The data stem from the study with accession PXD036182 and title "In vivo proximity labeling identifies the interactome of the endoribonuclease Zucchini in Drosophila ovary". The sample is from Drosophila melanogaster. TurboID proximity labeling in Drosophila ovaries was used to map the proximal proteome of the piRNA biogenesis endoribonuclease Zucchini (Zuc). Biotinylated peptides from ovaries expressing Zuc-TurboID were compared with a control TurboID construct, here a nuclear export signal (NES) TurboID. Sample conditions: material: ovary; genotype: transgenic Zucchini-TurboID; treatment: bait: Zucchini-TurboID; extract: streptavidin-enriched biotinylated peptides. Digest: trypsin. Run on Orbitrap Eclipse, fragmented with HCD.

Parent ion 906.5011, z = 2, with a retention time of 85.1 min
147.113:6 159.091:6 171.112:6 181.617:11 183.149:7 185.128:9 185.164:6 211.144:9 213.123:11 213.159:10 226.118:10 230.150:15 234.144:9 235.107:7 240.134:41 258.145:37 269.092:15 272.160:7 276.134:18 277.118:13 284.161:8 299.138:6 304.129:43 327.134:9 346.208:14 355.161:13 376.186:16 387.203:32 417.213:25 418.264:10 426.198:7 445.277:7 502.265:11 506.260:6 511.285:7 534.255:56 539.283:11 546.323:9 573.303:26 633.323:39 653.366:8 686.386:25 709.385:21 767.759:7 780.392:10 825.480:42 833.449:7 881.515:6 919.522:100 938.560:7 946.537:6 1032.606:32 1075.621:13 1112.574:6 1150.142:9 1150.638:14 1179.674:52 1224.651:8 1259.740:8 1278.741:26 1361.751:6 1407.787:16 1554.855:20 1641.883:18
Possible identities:
  (cam)-ISFEVFLPIYQAISK, probability 90%
Chemical formula: C88H134N18O23
Precursor error: +0.4 ppm
Intensity explained: 64%
Bond coverage: 12 of 14
Organism: Drosophila melanogaster
Order taken from the database: P8-I9, A12-I13
Peaks accounted for: 147.113 = y1; 171.112 = b1; 183.149 = internal LP-CO; 185.128 = internal AI; 211.144 = internal LP; 230.150 = a2; 234.144 = y2; 235.107 = internal SF; 240.134 = b2-H2O; 258.145 = b2; 272.160 = internal AIS; 277.118 = internal FE; 376.186 = internal FEV; 387.203 = b3-H2O; 418.264 = y4; 502.265 = internal PIYQ; 506.260 = a4; 534.255 = b4; 546.323 = y5; 573.303 = internal PIYQA; 633.323 = b5; 686.386 = internal PIYQAI; 709.385 = y6; 780.392 = b6; 919.522 = y8; 1032.606 = y9; 1179.674 = y10; 1278.741 = y11; 1407.787 = y12; 1554.855 = y13; 1641.883 = y14